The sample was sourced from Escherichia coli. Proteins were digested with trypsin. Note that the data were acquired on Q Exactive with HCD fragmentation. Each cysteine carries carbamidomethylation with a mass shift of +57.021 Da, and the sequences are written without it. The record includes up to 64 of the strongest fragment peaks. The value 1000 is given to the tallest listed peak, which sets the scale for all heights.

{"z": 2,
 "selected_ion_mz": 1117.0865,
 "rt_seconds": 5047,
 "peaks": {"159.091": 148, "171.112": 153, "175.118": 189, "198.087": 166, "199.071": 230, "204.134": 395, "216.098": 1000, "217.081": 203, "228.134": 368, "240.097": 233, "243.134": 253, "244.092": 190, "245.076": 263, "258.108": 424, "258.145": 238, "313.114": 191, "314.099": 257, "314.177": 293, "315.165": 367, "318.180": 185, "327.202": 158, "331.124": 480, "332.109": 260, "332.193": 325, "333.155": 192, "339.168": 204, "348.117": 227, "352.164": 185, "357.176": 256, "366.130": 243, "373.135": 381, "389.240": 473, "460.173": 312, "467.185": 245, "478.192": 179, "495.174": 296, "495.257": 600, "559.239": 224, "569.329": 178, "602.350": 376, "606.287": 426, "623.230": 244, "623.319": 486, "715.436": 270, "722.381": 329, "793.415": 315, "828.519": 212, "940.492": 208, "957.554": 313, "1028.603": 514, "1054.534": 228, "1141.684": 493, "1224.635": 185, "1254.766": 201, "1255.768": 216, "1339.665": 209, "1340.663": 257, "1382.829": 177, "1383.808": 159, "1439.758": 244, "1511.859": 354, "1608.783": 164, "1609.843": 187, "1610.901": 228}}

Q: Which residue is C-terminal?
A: Lysine (K).

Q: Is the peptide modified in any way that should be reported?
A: No modifications to list.

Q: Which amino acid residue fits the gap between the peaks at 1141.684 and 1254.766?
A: Subtraction gives 113.082, which matches the residue mass of leucine or isoleucine (L/I) (113.084).

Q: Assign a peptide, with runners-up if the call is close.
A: YSDEQVEQLLAELLNVLEK - 0.99

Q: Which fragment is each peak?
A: 1028.603 = y9; 1141.684 = y10; 389.240 = y3; 373.135 = int(DEQ); 602.350 = y5; 1511.859 = y13; 957.554 = y8; 495.174 = b4; 715.436 = y6; 332.109 = int(SDE); 314.099 = int(SDE-18); 357.176 = int(EQV); 623.230 = b5; 366.130 = b3; 258.145 = y2-18; 348.117 = b3-18; 1255.768 = y11 iso1; 828.519 = y7; 339.168 = int(EQV-18); 1254.766 = y11; 1382.829 = y12; 327.202 = int(LNV)
Probable co-eluting peptide: NTDFFGLVDGLNFAVQYQGK/2 at m/z 1117.05, with 204.134 = y2; 216.098 = b2; 331.124 = b3; 332.193 = y3; 478.192 = b4; 495.257 = y4; 623.319 = y5; 722.381 = y6; 793.415 = y7; 940.492 = y8; 1054.534 = y9; 1224.635 = y11; 1339.665 = y12